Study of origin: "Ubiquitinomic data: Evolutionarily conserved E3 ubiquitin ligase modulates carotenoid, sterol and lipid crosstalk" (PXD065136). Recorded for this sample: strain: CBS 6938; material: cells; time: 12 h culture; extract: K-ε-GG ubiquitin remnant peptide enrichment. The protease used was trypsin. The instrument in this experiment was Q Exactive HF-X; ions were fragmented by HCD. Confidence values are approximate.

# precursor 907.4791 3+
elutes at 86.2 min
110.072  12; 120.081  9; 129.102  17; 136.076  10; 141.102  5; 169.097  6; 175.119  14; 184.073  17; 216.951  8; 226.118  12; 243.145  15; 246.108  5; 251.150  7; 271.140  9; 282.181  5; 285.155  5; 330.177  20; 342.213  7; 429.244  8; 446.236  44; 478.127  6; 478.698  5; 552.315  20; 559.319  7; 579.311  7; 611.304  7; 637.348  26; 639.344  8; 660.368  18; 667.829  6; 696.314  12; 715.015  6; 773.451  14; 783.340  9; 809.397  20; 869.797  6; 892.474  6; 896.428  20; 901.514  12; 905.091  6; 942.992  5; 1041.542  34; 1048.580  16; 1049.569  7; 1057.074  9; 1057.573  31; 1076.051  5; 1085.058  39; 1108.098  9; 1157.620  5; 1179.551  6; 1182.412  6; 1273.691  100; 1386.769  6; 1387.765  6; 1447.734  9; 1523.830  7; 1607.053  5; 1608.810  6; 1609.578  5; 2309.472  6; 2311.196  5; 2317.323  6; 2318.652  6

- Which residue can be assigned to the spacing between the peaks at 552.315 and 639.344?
  The two peaks differ by 87.029; this matches serine (S), residue mass 87.032.

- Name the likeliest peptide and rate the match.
  1. [Gln->pyro-Glu]-QVVK[GG]SPTC[Carbamidomethyl]SIHIPQFQLTIPSSR (99%)

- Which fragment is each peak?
  y1 175.119, y4 446.236, y5 559.319, y6 660.368, y7 773.451, y8 901.514, y9 1048.580, y11 1273.691, y11^2 637.348, y12 1386.769, y13 1523.830, y18^2 1041.542, y19^2 1085.058, b4 552.315, b5 639.344, b11^2 667.829, b12 1447.734, y19-18^2 1076.051, a3 282.181, internal PQ 226.118, internal IH 251.150, internal K[GG]S 330.177, internal VK[GG] 342.213, internal VK[GG]S 429.244, internal PTC[Carbamidomethyl]SIH 696.314, Imm-H 110.072, Imm-F 120.081, y12 iso1 1387.765

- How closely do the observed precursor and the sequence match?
  The calculated value is m/z 907.4778, and the resulting error is +1.4 ppm.

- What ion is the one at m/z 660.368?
  You are looking at y6 at m/z 660.368, which corresponds to the last 6 residues (TIPSSR), charge 1+.

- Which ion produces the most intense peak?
  The peak at m/z 1273.691 is assigned to y11, which represents the last 11 residues (PQFQLTIPSSR), charge 1+.